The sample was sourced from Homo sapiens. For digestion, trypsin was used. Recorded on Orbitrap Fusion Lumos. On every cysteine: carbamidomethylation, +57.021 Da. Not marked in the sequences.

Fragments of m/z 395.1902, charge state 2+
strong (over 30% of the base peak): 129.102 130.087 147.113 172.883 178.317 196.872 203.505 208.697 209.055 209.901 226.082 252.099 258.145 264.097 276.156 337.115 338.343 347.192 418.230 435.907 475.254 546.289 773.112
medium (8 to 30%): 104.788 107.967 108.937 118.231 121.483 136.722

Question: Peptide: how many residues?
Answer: It contains 8 residues.

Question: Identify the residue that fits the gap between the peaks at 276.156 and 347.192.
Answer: The interval measures 71.036 and matches alanine (A), residue mass 71.037.

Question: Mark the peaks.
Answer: 147.113: y1 +K | 276.156: y2 +E | 347.192: y3 +A | 418.230: y4 +A | 475.254: y5 +G | 546.289: y6 +A | 129.102: y1-H2O | 130.087: y1-NH3 | 258.145: y2-H2O | 226.082: b2-H2O

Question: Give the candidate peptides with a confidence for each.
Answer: ENAGAAEK (almost certain, 99%)

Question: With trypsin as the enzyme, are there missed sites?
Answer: There are none.

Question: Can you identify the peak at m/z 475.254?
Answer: That peak, m/z 475.254, is y5: the last 5 residues (GAAEK), charge 1+.

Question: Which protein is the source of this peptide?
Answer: Insulin-like growth factor 2 mRNA-binding protein 1 (IGF2BP1, Q9NZI8), residues 235 to 242 (not unique: other genes encoding it, 1).

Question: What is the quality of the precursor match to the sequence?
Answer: From the calculated m/z, 395.1905, an error of -0.8 ppm follows.